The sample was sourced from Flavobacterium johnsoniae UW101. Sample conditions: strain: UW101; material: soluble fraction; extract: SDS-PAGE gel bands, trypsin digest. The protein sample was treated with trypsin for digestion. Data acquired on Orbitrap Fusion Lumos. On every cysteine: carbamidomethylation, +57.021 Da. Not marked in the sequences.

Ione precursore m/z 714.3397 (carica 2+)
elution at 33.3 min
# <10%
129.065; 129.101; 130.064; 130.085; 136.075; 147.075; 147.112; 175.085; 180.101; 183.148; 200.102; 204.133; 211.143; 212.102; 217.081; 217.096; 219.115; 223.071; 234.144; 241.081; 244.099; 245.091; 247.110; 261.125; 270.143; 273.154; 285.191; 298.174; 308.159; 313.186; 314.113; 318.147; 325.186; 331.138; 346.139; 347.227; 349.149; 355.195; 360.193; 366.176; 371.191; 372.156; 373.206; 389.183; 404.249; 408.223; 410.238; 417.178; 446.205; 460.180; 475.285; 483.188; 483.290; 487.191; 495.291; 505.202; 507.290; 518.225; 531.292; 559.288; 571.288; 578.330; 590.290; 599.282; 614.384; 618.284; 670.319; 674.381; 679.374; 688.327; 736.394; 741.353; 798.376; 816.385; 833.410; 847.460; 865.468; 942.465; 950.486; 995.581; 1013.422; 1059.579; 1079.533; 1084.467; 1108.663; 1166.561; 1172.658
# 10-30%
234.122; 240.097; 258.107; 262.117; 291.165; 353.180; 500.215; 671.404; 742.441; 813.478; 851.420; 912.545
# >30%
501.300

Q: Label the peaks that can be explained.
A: 129.101 is y1-H2O, 130.085 is y1-NH3, 147.112 is y1, 234.122 is a2, 234.144 is y2, 245.091 is b2-NH3, 262.117 is b2, 331.138 is b3-H2O, 347.227 is y3, 349.149 is b3, 460.180 is b4-H2O, 475.285 is y5, 679.374 is y7, 736.394 is y8, 833.410 is y9-H2O, 851.420 is y9, 950.486 is y10, 1079.533 is y11, 1166.561 is y12

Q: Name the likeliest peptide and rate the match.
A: NFSEVDGGFGAISK (prob. 99%)

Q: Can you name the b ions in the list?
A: b2 and b3.

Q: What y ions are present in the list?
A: y1, y2, y3, y5, y7, y8, y9, y10, y11 and y12.

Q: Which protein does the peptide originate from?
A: Beta-lactamase domain protein (Fjoh_4881, A5FA92), residues 442 to 455.